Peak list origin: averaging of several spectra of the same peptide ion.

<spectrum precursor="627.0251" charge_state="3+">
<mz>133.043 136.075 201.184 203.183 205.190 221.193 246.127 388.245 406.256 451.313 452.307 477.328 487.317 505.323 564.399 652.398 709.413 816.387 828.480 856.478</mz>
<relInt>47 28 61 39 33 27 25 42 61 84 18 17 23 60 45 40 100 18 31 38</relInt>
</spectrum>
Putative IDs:
1) [iTRAQ8plex]-TVFGFLGEC[Carbamidomethyl]LK[iTRAQ8plex] (0.99)
Monoisotopic mass: 1878.0535 Da
Matched intensity: 60%
Bond coverage: 6 of 10
Species: Arabidopsis thaliana
Peak labels: b4 = 709.413 | y1 = 451.313 | b1 = 406.256 | b2 = 505.323 | C(cam) immonium = 133.043 | y2 = 564.399 | b5 = 856.478 | a5 = 828.480 | b2-H2O = 487.317 | a2 = 477.328

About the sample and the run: The sample analysed here came from Arabidopsis thaliana. Which fragmentation method? HCD.